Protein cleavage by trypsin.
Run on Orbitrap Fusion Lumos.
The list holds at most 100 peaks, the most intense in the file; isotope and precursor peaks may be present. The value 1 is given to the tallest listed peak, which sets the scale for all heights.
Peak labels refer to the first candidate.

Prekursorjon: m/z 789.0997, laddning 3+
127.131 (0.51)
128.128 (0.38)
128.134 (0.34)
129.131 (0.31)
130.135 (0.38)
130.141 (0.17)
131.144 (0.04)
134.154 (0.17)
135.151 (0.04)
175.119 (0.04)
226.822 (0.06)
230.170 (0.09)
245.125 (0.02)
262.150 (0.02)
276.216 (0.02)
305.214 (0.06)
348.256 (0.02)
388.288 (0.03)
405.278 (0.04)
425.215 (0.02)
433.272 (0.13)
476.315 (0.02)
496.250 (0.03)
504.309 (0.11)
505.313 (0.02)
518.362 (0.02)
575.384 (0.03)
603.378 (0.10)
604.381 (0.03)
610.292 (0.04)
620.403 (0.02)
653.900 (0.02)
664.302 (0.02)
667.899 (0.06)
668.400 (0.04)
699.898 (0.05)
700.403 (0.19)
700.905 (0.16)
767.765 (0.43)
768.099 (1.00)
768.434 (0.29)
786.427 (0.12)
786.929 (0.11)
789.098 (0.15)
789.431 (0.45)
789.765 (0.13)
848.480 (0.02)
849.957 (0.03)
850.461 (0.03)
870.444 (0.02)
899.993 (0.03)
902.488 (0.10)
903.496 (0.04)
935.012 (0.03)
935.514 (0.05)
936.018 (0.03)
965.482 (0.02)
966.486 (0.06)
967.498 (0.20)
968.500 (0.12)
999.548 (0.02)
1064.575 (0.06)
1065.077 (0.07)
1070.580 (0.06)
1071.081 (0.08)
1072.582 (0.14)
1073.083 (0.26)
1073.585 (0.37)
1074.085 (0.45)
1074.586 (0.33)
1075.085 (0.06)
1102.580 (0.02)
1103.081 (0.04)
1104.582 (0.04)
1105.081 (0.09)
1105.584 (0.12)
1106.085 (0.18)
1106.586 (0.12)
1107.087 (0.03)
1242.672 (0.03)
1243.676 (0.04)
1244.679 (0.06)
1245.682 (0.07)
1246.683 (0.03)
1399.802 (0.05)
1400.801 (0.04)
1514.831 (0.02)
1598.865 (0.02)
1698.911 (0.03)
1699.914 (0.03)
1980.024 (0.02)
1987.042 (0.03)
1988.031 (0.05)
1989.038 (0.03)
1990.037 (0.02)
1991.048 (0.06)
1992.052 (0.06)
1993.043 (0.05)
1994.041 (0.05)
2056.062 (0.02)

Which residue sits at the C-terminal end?
Arginine (R).

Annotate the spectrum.
175.119: y1 +R
262.150: y2 +S
425.215: y3 +Y
496.250: y4 +A
610.292: y5 +N
870.444: y7 +FL
967.498: y8 +P
1399.802: y9 +K(+304.21)
700.403: y9^2+
1514.831: y10 +D
433.272: b1 +(+304.21)-Q
504.309: b2 +A
603.378: b3 +V
966.486: b6 +TM(+15.99)D
699.898: b7^2+ +K(+304.21)
935.514: b11^2+
245.125: y2-NH3
1698.911: y12-CH4SO
902.488: b6-CH4SO
405.278: a1
476.315: a2
575.384: a3
767.765: p-CH4SO^3+
789.098: p^3+
305.214: cleaved tag
127.131: tag reporter
128.128: tag reporter
128.134: tag reporter
129.131: tag reporter
130.135: tag reporter
130.141: tag reporter
131.144: tag reporter
134.154: tag reporter
135.151: tag reporter
505.313: b2 M+1
604.381: b3 M+1
700.905: y9^2+ M+1
768.099: p-CH4SO^3+ M+1
768.434: p-CH4SO^3+ M+2
903.496: b6-CH4SO M+1
936.018: b11^2+ M+1
968.500: y8 M+1
1400.801: y9 M+1
1699.914: y12-CH4SO M+1

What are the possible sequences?
(+304.21)-QAVTM(+15.99)DK(+304.21)PFLNAYSR
Reliability: 99%